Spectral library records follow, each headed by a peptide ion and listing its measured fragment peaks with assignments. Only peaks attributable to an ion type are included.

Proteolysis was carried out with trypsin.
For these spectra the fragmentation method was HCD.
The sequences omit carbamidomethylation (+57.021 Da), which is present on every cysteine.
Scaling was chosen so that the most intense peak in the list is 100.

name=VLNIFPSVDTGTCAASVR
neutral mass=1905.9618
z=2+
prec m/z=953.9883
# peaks
175.119 / 2.6% = y(1)
185.165 / 4.8% = a(2)
200.139 / 8.5% = int LN-28
213.160 / 8.7% = b(2)
228.134 / 11.4% = int LN
327.203 / 33.5% = b(3)
341.217 / 3.8% = int LNI
361.220 / 2.0% = y(3)
375.203 / 6.3% = int NIF
412.292 / 10.1% = a(4)
432.255 / 1.7% = y(4)
440.287 / 8.9% = b(4)
488.287 / 2.0% = int LNIF
503.293 / 1.6% = y(5)
559.360 / 2.1% = a(5)
570.334 / 2.0% = b(5)-17
587.357 / 3.6% = b(5)
660.812 / 6.5% = y(13)^2
734.352 / 3.4% = y(14)^2
821.395 / 4.4% = y(8)
922.441 / 13.9% = y(9)
1037.467 / 11.8% = y(10)
1136.534 / 3.7% = y(11)
1223.566 / 7.7% = y(12)
1302.603 / 4.7% = y(13)-18
1320.622 / 100.0% = y(13)
1449.686 / 1.8% = y(14)-18
1467.688 / 25.9% = y(14)
1694.821 / 1.9% = y(16)
//
How sure: very strong

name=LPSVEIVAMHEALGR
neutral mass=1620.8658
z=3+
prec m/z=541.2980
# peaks
183.149 / 25.5% = a(2)
211.144 / 17.2% = b(2)
280.162 / 12.4% = b(3)-18
298.176 / 40.9% = b(3)
316.151 / 40.8% = int SVE
341.687 / 22.8% = y(6)^2
413.203 / 21.4% = int PSVE
416.262 / 27.0% = y(4)
492.260 / 29.8% = y(9)^2
503.602 / 44.4% = y(14)^3
503.935 / 75.8% = y(14)^3 iso1
545.305 / 49.2% = y(5)
548.803 / 23.6% = y(10)^2
613.321 / 27.7% = y(11)^2
613.826 / 30.3% = y(11)^2 iso1
662.856 / 20.7% = y(12)^2
663.360 / 21.5% = y(12)^2 iso1
682.363 / 66.7% = y(6)
706.368 / 35.2% = y(13)^2
706.876 / 49.8% = y(13)^2 iso1
754.902 / 17.1% = y(14)^2
813.398 / 47.0% = y(7)
884.441 / 100.0% = y(8)
966.485 / 25.3% = y(9)-17
983.508 / 60.0% = y(9)
1096.593 / 21.3% = y(10)
1225.629 / 18.5% = y(11)
//
How sure: very strong

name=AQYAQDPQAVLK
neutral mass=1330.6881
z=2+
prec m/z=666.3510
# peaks
147.113 / 10.9% = y(1)
172.108 / 6.0% = a(2)
183.077 / 32.1% = b(2)-17
200.103 / 100.0% = b(2)
207.112 / 11.1% = int YA-28
226.119 / 18.7% = int PQ
235.107 / 5.3% = int YA
244.092 / 3.7% = int QD
260.197 / 12.7% = y(2)
297.155 / 14.3% = int PQA
346.141 / 6.5% = b(3)-17
359.267 / 5.4% = y(3)
363.164 / 25.5% = b(3)
396.226 / 16.5% = int PQAV
412.184 / 12.3% = int AQDP
430.303 / 10.7% = y(4)
509.313 / 10.9% = int PQAVL
621.831 / 3.9% = y(11)-18^2
655.415 / 93.2% = y(6)
657.346 / 4.8% = prec-18^2
770.436 / 22.2% = y(7)
880.490 / 3.6% = y(8)-18
881.474 / 13.7% = y(8)-17
898.502 / 15.3% = y(8)
969.538 / 37.9% = y(9)
1115.576 / 4.6% = y(10)-17
1132.603 / 45.7% = y(10)
//
How sure: very strong

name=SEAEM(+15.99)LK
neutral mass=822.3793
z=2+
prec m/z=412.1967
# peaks
147.113 / 12.2% = y(1)
173.092 / 3.1% = int EA-28
183.076 / 3.0% = int EA-18
189.087 / 100.0% = a(2)
199.072 / 3.6% = b(2)-18
201.087 / 7.6% = int EA
217.082 / 44.4% = b(2)
233.132 / 3.4% = int M(+15.99)L-28
259.075 / 1.7% = int EM(+15.99)-18
260.197 / 11.7% = y(2)
261.126 / 1.3% = int M(+15.99)L
277.086 / 6.2% = int EM(+15.99)
288.118 / 1.4% = b(3)
343.235 / 14.3% = y(3)-64
348.123 / 19.1% = int AEM(+15.99)
407.232 / 16.5% = y(3)
461.209 / 3.4% = int AEM(+15.99)L
472.278 / 8.5% = y(4)-64
518.264 / 7.7% = y(4)-18
536.276 / 14.7% = y(4)
543.314 / 78.5% = y(5)-64
589.303 / 1.3% = y(5)-18
607.313 / 79.0% = y(5)
672.358 / 5.1% = y(6)-64
718.344 / 6.2% = y(6)-18
736.351 / 6.5% = y(6)
//
How sure: very strong